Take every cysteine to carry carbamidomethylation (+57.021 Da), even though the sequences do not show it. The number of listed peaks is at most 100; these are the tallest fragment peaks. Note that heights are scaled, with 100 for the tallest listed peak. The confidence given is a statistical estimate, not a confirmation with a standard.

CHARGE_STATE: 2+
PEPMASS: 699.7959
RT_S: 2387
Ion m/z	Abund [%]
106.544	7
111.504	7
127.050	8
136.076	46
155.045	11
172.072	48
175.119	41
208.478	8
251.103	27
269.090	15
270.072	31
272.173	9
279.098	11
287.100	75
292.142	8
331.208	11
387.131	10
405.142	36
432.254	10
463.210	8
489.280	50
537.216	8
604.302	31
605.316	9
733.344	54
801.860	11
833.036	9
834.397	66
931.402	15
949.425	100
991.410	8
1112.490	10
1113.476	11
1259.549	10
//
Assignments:
175.119: y1
331.208: y3
432.254: y4
489.280: y5
604.302: y6
733.344: y7
834.397: y8
949.425: y9
1112.490: y10
172.072: b2
287.100: b3
155.045: b2-NH3
269.090: b3-H2O
270.072: b3-NH3
251.103: internal-DY-CO
279.098: internal-DY
136.076: immonium Y
Best match: GNDYDTEDGTGVR, confident
PTMs: none
Molecular formula: C55H83N17O26
Bonds covered: 10 of 12
Taxon: Homo sapiens
Order not shown by the fragments: G1-N2, G11-V12

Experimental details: The biological source of the sample is Homo sapiens. Sample details: method: Q Exactive, LC-MS/MS. Fragmentation method: HCD.